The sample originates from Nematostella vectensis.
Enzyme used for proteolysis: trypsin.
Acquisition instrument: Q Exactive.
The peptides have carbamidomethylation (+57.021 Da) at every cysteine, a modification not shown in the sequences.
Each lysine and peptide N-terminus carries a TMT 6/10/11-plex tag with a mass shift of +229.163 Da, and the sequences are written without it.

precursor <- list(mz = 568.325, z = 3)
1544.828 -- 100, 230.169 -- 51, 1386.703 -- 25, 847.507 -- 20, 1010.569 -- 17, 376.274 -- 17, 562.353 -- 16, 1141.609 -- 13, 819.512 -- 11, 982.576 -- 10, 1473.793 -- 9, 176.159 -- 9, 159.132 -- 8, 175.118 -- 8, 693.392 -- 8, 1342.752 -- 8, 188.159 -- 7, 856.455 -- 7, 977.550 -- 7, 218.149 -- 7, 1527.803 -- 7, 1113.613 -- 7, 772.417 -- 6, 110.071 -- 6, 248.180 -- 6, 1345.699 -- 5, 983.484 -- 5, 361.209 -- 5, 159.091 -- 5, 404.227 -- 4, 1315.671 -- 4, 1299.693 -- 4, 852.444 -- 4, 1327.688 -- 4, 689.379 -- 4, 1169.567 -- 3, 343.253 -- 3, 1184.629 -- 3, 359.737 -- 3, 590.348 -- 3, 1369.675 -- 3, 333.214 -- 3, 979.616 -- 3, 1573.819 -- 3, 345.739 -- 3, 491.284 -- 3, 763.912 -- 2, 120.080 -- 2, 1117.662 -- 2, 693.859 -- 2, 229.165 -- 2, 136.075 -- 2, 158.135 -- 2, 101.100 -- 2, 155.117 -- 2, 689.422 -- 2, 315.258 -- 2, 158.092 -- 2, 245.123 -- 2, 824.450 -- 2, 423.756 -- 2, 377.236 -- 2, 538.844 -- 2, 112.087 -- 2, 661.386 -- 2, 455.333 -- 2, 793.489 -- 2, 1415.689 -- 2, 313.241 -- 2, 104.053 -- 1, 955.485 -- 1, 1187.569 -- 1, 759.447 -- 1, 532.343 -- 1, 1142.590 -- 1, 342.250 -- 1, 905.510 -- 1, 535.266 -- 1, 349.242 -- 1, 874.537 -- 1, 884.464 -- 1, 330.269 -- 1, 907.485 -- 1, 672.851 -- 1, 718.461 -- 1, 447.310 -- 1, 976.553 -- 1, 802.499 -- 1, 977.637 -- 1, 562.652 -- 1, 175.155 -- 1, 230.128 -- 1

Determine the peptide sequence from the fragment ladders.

The precursor is at m/z 568.325, its charge is 3+, and its neutral mass is 1701.953 Da.

Start at 19.018 (water plus a proton) and follow the y series from the C-terminus:
y1 376.274: +357.256 = K(+229.16)
y2 562.353: +186.079 = W
y3 693.392: +131.039 = M
y4 856.455: +163.063 = Y
y6 1342.752: +486.297 = a gap (could be E + K(+229.16), in either order)
Step from the final y ion to the whole peptide (MH+): 360.21 = M with the terminal +229.16

Reading from the N-terminal end, the b series starts at a proton (1.007):
b1 361.209: +360.202 = M with the terminal +229.16
b2 718.461: +357.252 = K(+229.16)
b3 847.507: +129.046 = E
b4 1010.569: +163.062 = Y
b5 1141.609: +131.040 = M
b6 1327.688: +186.079 = W
Subtracting water and the last b ion from MH+: 357.26 = K(+229.16)

Matched peptide: MKEYMWK. Calculated mass: 1701.955 Da.

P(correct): 99%
Labelled peaks:
mz,ion
104.053,immonium M
136.075,immonium Y
159.091,immonium W
230.169,tag ion
333.214,a1
359.737,b2++
361.209,b1
376.274,y1
562.353,y2
562.652,prec-NH3+++
693.392,y3
718.461,b2
819.512,a3
847.507,b3
856.455,y4
982.576,a4
1010.569,b4
1113.613,a5
1141.609,b5
1299.693,a6
1327.688,b6
1342.752,y6